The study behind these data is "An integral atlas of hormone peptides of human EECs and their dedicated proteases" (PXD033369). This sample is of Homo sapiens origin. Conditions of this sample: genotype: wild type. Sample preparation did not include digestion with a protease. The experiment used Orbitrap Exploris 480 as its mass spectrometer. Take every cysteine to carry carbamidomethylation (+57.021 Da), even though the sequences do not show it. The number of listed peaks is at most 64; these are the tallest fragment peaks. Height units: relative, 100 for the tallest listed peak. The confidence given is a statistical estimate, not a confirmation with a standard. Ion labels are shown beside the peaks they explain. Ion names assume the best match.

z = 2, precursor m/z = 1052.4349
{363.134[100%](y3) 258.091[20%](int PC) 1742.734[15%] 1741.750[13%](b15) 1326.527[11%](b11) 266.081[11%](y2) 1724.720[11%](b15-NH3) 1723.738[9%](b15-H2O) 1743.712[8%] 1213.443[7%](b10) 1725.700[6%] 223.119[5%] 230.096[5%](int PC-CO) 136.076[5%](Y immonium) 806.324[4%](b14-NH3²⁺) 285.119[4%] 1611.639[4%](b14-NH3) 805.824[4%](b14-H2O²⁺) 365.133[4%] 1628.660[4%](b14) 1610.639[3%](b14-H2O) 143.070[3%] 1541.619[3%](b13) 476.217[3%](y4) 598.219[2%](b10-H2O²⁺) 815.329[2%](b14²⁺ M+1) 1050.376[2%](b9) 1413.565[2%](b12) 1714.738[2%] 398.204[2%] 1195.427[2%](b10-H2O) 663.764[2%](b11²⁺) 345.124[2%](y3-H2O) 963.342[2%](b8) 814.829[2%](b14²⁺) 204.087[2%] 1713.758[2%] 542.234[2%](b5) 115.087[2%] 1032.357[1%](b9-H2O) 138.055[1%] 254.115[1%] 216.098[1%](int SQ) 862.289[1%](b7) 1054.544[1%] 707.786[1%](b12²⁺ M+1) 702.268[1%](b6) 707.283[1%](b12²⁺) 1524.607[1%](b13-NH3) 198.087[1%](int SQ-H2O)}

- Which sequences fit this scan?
  HFAADCCTSYISQSIPCS
P(correct): 99%

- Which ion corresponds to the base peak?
  At m/z 363.134 the ion is y3, which denotes the last 3 residues (PCS), charge 1+.

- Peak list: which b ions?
  b5, b6, b7, b8, b9, b10, b11, b12, b13, b14 and b15.

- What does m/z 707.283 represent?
  m/z 707.283 is identified as b12²⁺, representing the first 12 residues (HFAADCCTSYIS), charge 2+.

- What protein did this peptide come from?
  C-C motif chemokine 15 (CCL15, Q16663), residues 48 to 65.